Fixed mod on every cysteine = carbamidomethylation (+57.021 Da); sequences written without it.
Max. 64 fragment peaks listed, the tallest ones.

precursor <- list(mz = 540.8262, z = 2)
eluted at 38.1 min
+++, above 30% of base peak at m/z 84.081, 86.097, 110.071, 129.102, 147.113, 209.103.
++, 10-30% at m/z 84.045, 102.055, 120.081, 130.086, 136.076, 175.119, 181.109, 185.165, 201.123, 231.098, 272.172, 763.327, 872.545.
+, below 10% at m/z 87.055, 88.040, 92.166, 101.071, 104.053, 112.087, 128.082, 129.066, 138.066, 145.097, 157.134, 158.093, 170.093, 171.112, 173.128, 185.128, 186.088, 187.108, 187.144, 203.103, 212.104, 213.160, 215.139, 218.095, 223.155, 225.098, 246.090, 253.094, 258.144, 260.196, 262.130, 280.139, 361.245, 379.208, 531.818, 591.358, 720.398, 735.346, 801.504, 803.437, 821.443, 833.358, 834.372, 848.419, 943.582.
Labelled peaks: y_1 +K (147.113), y_2 +I (260.196), y_3 +T (361.245), y_7 (801.504), y_8 +A (872.545), y_9 +A (943.582), b_2 +HA (209.103), b_3 +A (280.139), b_4 +V (379.208), b_6 +LV (591.358), b_7 +E (720.398), b_8 +T (821.443), y_1-H2O (129.102), y_1-NH3 (130.086), b_3-H2O (262.130), b_8-H2O (803.437), a_2 (181.109), p-H2O++ (531.818), int. AV (171.112), int. VL-CO (185.165), int. TI-CO (187.144), int. ET-CO (203.103), int. VL (213.160), int. TI (215.139), int. ET (231.098), E-H2O immonium (84.045), K-NH3 immonium (84.081), L/I immonium (86.097), E immonium (102.055), H immonium (110.071)
Interpretation: HAAVLVETIK [99%]
Formula: C49H85N13O14
Backbone bonds with an ion: 8 of 9
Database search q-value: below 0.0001
Source protein: CLIP-associating protein 2 (Clasp2, Q8BRT1)
Species: Mus musculus
Measured neutral mass: 1079.638 Da
Order not shown by the fragments: L5-V6

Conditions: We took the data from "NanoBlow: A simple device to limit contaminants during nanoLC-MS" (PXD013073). The analysed material came from Mus musculus. Experimental condition: material: brain tryptic digest; dose: 100 ng peptide injected. Digestion: trypsin. Instrument = Q Exactive; fragmentation = HCD.